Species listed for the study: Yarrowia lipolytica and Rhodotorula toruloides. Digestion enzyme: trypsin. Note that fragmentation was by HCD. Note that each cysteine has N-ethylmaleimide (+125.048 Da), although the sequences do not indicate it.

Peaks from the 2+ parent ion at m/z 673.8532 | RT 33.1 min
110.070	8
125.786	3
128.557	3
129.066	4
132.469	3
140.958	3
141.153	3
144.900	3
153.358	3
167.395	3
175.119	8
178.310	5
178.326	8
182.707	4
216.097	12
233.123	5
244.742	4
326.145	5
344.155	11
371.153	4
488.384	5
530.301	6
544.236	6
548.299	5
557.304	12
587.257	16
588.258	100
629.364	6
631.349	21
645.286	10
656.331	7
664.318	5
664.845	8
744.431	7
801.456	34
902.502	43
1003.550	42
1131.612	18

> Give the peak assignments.
y1 175.119; y4 530.301; y5 631.349; y6 744.431; y7 801.456; y8 902.502; y9 1003.550; y10 1131.612; b2 216.097; b3 344.155; y10-H2O²⁺ 557.304; b3-H2O 326.145; precursor-H2O²⁺ 664.845

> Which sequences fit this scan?
TNQTTGLTNQIR - near certain, 99%

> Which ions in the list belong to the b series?
b2 and b3.

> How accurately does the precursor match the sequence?
We calculate m/z 673.8548, so the error is -2.3 ppm.

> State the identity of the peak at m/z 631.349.
Peak at m/z 631.349, assigned y5: the last 5 residues (TNQIR), charge 1+.